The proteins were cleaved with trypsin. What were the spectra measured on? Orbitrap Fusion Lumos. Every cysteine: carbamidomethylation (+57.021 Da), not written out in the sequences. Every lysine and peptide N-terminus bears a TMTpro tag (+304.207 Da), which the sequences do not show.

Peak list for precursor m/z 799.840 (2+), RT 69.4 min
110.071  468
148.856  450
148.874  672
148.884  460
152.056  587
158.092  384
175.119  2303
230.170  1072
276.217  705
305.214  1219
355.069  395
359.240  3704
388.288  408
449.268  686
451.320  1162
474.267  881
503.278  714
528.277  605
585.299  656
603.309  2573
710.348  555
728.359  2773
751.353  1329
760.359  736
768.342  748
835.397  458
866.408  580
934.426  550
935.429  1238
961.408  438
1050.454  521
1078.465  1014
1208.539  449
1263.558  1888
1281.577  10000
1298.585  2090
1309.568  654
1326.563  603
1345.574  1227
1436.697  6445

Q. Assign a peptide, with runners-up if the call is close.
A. M(ox)DS(ph)FDEDLAR
Posterior probability: 99%

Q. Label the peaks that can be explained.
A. 175.119 (y1); 359.240 (y3); 474.267 (y4); 603.309 (y5); 158.092 (y1-NH3); 585.299 (y5-H2O); 934.426 (y8-H3PO4); 503.278 (b2-CH4SO); 1326.563 (b9-H3PO4); 305.214 (cleaved tag)